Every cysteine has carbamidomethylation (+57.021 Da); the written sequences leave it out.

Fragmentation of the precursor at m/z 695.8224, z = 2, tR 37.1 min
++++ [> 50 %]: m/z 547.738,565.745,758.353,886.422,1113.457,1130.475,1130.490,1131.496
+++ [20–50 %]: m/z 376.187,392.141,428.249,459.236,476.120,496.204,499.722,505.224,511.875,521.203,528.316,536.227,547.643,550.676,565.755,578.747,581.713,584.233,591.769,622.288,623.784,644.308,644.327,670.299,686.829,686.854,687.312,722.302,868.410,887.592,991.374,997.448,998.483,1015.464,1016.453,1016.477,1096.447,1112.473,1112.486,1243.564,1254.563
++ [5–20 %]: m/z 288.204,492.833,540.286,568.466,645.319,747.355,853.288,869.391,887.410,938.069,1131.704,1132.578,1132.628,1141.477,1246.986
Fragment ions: y2 = 288.204, b3 = 376.187, y7-NH3 2+ = 499.722, b4 = 505.224, y8 2+ = 565.745, y9 2+ = 622.288, y4 = 644.308, prec-H2O 2+ = 686.829, prec-NH3 2+ = 687.312, y5 = 758.353, y6-NH3 = 869.391, y6 = 886.422, y7-H2O = 997.448, y7 = 1015.464, y8-H2O = 1112.473, y8-NH3 = 1113.457, y8 = 1130.490, y8 isotope = 1131.496, y9 = 1243.564
Sequences that fit:
  FIDEQNY[+79.9663]ILR 99%
Mods: phosphorylation on Y7 | Chemical formula: C60H92N15O21P | Matched intensity: 39% | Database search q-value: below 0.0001 | From protein: PAX-interacting protein 1 (PAXIP1, Q6ZW49) | Protein positions: 939-948 | Observed mass: 1389.630 Da

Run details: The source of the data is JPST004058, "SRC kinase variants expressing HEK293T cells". Species of origin: Homo sapiens. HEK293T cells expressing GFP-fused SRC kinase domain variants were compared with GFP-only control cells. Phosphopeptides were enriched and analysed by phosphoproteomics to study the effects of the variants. Conditions of this sample: strain: HEK293T; material: cell lysate; extract: TiO2 phosphopeptide enrichment. The sample was digested using trypsin.